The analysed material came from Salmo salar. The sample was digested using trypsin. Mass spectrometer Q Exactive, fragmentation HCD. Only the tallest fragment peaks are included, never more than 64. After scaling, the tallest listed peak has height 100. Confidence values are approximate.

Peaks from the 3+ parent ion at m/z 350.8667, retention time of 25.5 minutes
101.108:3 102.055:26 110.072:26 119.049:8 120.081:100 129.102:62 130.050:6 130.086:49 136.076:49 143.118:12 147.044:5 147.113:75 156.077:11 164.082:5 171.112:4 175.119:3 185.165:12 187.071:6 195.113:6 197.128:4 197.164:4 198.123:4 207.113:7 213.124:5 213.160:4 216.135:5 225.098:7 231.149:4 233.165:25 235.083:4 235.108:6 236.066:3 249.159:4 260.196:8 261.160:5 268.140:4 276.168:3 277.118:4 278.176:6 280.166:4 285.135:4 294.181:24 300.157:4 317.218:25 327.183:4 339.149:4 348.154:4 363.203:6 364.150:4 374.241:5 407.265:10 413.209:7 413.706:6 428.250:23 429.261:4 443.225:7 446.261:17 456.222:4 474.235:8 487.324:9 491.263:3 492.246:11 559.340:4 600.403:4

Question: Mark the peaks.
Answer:
y1 +K: 147.113
y2 +L: 260.196
y3 +G: 317.218
y4 +E: 446.261
y5 +I: 559.340
b2 +KS: 216.135
b3 +F: 363.203
b4 +E: 492.246
y1-H2O: 129.102
y1-NH3: 130.086
y4-H2O: 428.250
b2-H2O: 198.123
b4-H2O: 474.235
a1: 101.108
internal GL-CO: 143.118
internal GL: 171.112
internal EG: 187.071
internal SF-CO: 207.113
internal SF: 235.108
internal FE: 277.118
internal IEG: 300.157
internal SFE: 364.150
immonium E: 102.055
immonium F: 120.081

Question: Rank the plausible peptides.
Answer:
1. KSFEIEGLK (0.99)